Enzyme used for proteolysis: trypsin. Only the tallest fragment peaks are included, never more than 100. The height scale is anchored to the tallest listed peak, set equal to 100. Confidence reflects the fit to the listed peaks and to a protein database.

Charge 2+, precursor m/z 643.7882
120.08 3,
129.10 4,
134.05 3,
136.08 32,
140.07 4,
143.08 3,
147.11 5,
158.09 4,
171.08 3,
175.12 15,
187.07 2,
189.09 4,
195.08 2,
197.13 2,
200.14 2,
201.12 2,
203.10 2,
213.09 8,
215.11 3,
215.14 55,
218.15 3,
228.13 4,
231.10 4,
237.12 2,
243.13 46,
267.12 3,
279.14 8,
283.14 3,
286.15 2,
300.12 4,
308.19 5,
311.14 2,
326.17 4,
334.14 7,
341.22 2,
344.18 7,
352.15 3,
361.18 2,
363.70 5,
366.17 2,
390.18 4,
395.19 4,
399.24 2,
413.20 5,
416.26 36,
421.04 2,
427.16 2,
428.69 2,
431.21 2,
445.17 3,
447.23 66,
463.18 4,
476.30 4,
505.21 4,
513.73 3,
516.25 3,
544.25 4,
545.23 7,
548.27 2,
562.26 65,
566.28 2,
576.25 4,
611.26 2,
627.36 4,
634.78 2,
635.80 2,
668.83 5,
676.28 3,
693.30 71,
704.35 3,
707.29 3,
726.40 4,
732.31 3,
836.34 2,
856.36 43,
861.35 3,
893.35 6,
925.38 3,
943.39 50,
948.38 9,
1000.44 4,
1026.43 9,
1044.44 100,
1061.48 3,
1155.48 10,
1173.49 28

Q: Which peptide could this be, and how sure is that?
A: IETSYMDGTNR (confidence 0.99)

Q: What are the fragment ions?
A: 136.08: Imm-Y, 158.09: y1-17, 171.08: int TS-18, 175.12: y1, 189.09: int TS, 203.10: int ET-28, 213.09: int ET-18, 215.14: a2, 231.10: int ET, 243.13: b2, 326.17: b3-18, 334.14: int TSY-18, 344.18: b3, 352.15: int TSY, 413.20: b4-18, 428.69: y7^2+, 431.21: b4, 447.23: y4, 513.73: y9-18^2+, 544.25: y5-18, 545.23: y5-17, 562.26: y5, 634.78: precursor-18^2+, 676.28: y6-17, 693.30: y6, 856.36: y7, 925.38: y8-18, 943.39: y8, 1026.43: y9-18, 1044.44: y9, 1155.48: y10-18, 1173.49: y10

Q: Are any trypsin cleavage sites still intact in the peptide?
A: Zero missed sites.

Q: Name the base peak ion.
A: m/z 1044.44 represents y9, namely the last 9 residues (TSYMDGTNR), charge 1+.

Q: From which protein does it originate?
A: Nidogen-1 (NID1, P14543), residues 1090 to 1100.

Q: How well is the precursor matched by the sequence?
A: The m/z should be 643.7877 in theory, so the error is +0.8 ppm.